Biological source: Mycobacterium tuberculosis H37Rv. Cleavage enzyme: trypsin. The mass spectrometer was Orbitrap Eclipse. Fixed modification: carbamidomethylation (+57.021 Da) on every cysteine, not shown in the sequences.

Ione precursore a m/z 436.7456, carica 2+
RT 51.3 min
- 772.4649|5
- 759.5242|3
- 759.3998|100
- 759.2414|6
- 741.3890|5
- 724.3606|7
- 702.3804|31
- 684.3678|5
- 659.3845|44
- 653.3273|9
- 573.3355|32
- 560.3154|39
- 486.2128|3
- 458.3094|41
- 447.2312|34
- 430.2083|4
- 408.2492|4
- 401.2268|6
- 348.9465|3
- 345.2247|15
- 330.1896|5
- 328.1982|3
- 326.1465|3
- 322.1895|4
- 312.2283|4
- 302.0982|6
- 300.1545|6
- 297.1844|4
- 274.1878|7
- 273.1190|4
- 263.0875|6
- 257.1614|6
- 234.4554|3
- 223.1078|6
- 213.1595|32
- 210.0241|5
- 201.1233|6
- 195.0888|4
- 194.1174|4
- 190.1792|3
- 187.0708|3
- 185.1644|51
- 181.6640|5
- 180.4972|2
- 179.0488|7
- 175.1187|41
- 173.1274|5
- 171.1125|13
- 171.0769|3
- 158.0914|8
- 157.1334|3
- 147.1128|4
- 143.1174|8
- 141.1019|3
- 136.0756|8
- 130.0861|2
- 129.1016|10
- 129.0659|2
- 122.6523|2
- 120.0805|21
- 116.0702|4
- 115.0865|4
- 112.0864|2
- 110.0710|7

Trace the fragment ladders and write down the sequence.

The neutral mass of the precursor (m/z 436.7456, 2+) is 871.477 Da.

The y series is read from the C-terminus and starts from water plus a proton (19.018):
y1 175.1187: +156.1009 = R
y2 274.1878: +99.0691 = V
y3 345.2247: +71.0369 = A
y4 458.3094: +113.0847 = L/I
y5 573.3355: +115.0261 = D
y6 702.3804: +129.0449 = E
y7 759.3998: +57.0194 = G
Delta (MH+ - last y): 113.08 = L/I

b-ion series, N-terminus onward, starting at 1.007 (a proton):
b2 171.1125: +170.1052 = a mass that would fit A + V, or G + L/I
b3 300.1545: +129.0420 = E

This spectrum was matched to LGEDLAVR, which has a computed mass of 871.476 Da. The steps do not tell L from I, so the letters chosen there are not shown by the ladders.

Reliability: very strong
Peak annotations: 759.3998 = y7 | 458.3094 = y4 | 175.1187 = y1 | 573.3355 = y5 | 702.3804 = y6 | 345.2247 = y3 | 171.1125 = b2 | 158.0914 = y1-NH3 | 143.1174 = a2 | 274.1878 = y2 | 302.0982 = int(GED) | 300.1545 = b3 | 257.1614 = y2-NH3 | 741.3890 = y7-H2O | 684.3678 = y6-H2O | 187.0708 = int(GE) | 328.1982 = y3-NH3 | 112.0864 = immonium R-NH3
Likely co-fragmented peptide: VLVIGSGAR, charge 2, m/z 436.27; its peaks: 213.1595 = b2 | 312.2283 = b3 | 447.2312 = y5 | 560.3154 = y6 | 659.3845 = y7 | 772.4649 = y8